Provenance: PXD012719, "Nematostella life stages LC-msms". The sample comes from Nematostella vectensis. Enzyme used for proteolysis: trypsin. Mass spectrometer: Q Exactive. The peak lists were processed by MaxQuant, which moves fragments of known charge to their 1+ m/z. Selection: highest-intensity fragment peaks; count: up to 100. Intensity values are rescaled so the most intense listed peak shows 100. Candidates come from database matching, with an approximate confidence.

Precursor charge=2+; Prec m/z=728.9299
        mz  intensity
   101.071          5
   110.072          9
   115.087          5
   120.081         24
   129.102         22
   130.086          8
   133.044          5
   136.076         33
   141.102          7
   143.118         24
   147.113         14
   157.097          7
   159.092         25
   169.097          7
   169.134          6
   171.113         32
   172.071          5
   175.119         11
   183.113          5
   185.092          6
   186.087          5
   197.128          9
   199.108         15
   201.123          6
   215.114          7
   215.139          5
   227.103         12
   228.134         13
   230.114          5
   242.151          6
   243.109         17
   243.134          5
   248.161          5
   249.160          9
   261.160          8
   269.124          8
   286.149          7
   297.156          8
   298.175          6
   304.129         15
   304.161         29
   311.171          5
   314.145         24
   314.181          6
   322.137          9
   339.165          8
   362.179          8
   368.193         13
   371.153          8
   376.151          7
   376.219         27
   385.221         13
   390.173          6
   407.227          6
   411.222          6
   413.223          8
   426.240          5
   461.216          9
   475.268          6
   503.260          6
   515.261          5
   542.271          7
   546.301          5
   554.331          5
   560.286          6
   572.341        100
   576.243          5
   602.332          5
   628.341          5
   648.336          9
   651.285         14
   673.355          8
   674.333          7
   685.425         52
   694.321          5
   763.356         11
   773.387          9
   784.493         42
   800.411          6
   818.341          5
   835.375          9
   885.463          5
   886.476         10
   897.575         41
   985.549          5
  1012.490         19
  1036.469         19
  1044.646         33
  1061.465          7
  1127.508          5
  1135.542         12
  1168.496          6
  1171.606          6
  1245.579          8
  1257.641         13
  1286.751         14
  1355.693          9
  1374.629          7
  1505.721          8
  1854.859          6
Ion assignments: y5 (572.341); y6 (685.425); y7 (784.493); y8 (897.575); y9 (1044.646); b2 (171.113); y3 (376.219); imm. F (120.081); a2 (143.118); y1-H2O (129.102); internal AGGG (243.109); y1 (147.113); y13 (1286.751); b3 (228.134); y1-NH3 (130.086); b7-H2O (542.271); internal PVT (298.175); b7 (560.286); imm. Q (101.071); internal GGG (172.071); y5-H2O (554.331); internal AGG (186.087)
Likeliest peptide: VAGGGAFLVLPVTQK 99%
Mods: none
Formula: C68H113N17O18
Theoretical neutral mass: 1455.8449 Da
Matched intensity: 42%
Cleavages seen: 9 of 14
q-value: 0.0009
Protein: Coronin (NEMVEDRAFT_v1g12130, A7SAI2)
Measured neutral mass: 1455.845 Da